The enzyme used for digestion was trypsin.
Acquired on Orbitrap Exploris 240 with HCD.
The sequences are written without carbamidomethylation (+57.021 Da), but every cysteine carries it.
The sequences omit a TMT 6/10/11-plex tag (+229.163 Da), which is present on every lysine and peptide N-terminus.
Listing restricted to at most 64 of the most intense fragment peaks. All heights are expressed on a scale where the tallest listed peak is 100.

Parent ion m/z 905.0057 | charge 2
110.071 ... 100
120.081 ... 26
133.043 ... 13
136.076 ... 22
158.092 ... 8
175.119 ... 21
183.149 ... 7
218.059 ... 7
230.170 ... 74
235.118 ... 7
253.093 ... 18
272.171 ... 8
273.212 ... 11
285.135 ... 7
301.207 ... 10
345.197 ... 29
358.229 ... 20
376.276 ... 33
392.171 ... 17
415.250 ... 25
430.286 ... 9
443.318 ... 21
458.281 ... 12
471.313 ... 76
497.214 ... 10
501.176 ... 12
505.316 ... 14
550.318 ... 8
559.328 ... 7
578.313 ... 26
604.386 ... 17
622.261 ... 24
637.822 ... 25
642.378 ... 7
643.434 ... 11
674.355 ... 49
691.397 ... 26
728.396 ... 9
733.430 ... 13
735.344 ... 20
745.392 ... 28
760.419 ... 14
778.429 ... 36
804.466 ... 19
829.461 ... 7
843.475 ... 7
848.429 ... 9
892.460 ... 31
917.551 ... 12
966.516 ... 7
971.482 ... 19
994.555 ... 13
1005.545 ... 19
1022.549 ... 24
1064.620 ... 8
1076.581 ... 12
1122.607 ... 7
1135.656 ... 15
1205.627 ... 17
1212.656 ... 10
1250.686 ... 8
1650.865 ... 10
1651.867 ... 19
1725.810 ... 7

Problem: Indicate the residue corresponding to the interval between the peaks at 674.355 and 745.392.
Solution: Taking the difference yields 71.037, in agreement with alanine (A), residue mass 71.037.

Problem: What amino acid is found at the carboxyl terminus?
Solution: Lysine, i.e. K.

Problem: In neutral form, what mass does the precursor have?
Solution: Mass (neutral) 1807.997 Da, computed as (m/z − 1.00728) × 2.

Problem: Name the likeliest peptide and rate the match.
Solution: DLTDAFLAEVEK, probability 0.99

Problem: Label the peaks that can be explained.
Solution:
imm F: 120.08
cleaved tag: 230.17
b1: 345.20
y1: 376.28
a2: 430.29
b2: 458.28
y2: 505.32
b3: 559.33
y3: 604.39
b4: 674.36
y4: 733.43
b5: 745.39
y5: 804.47
b6: 892.46
y6: 917.55
b7: 1005.55
y7: 1064.62
b8: 1076.58
y8: 1135.66
b9: 1205.63
y9: 1250.69

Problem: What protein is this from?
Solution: Cytochrome P450 2D26 (Cyp2d26, Q8CIM7), residues 273 to 284; number of other genes with the same peptide: 1.

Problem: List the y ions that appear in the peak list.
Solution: y1, y2, y3, y4, y5, y6, y7, y8 and y9.

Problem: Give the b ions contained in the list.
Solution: b1, b2, b3, b4, b5, b6, b7, b8 and b9.